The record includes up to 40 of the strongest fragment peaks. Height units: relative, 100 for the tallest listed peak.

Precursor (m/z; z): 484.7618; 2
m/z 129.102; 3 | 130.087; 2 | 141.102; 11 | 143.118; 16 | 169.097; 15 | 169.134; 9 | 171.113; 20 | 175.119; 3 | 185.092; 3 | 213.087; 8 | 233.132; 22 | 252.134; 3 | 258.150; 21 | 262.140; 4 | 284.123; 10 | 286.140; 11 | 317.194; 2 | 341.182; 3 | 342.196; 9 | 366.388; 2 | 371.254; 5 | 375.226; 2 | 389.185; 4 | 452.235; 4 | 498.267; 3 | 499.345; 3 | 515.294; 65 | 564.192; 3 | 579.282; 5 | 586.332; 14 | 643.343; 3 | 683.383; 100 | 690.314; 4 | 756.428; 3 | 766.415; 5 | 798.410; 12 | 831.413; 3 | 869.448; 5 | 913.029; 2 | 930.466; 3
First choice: VADPAPTAAR
Estimated probability: 0.99
Chemical formula: C41H69N13O14 | Theoretical neutral mass: 967.5087 Da | Matched intensity: 78% | Cleavages seen: 7 of 9 | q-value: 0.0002 | From protein: Sec-independent protein translocase protein TatA (tatA, A0A2K8UGL3) | Residues whose order the peaks leave open: P6-T7
Peak annotations: 141.102 = internal-PA-28 | 143.118 = a2 | 169.097 = internal-PA | 171.113 = b2 | 175.119 = y1 | 185.092 = internal-DP-28 | 213.087 = internal-DP | 258.150 = y5^2 | 284.123 = internal-ADP | 286.140 = b3 | 317.194 = y3 | 341.182 = internal-APTA | 342.196 = y7^2 | 498.267 = y5-17 | 515.294 = y5 | 586.332 = y6 | 683.383 = y7 | 798.410 = y8 | 869.448 = y9

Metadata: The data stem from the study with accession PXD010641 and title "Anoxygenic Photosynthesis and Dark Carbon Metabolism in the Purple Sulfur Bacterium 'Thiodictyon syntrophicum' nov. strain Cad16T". The biological material was derived from Candidatus Thiodictyon syntrophicum str. Cad16. Sample details: strain: Cad16T; genome: GCA_002813775.1; material: cells from in situ dialysis bag culture; medium: autotrophic Pfennig's medium II; setting: Lake Cadagno chemocline, in situ. Digestion was done with trypsin. MS/MS on Q Exactive, fragmentation by HCD.